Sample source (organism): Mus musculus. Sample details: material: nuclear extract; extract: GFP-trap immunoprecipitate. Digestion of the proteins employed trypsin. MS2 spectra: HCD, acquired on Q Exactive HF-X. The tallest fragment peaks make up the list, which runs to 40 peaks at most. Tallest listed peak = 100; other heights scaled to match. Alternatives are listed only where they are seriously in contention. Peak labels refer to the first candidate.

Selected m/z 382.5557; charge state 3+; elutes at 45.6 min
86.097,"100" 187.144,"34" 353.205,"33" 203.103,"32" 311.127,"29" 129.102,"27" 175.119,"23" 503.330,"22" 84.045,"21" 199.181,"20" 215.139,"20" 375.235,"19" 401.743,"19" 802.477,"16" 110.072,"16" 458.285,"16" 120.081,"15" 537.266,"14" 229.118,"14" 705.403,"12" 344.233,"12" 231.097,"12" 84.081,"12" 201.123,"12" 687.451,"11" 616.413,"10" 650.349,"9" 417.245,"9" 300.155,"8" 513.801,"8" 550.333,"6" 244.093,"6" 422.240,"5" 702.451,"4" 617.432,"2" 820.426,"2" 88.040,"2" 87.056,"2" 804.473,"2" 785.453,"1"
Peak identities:
| m/z | ion |
|---|---|
| 175.119 | y1 +R |
| 375.235 | y3 +SL |
| 503.330 | y4 +K |
| 616.413 | y5 +L |
| 687.451 | y6 +A |
| 344.233 | y6++ |
| 802.477 | y7 +D |
| 401.743 | y7++ |
| 458.285 | y8++ +I |
| 231.097 | b2 +TE |
| 785.453 | y7-NH3 |
| 513.801 | y9-H2O++ |
| 203.103 | a2 |
| 201.123 | internal SL |
| 229.118 | internal ID |
| 300.155 | internal IDA |
| 84.045 | Imm-E-H2O |
| 84.081 | Imm-K-NH3 |
| 86.097 | Imm-L/I |
| 88.040 | Imm-D |
Hits: {"TEIDALKSLR": "99%"}
Modifications: none | Elemental formula: C49H88N14O17 | Calculated mass: 1144.6452 Da | Precursor error: +0.1 ppm | Intensity explained: 58% | Backbone bonds with an ion: 7 of 9 | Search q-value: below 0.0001 | Source protein: Maternal embryonic leucine zipper kinase (Melk, Q61846) | Protein positions: 56-65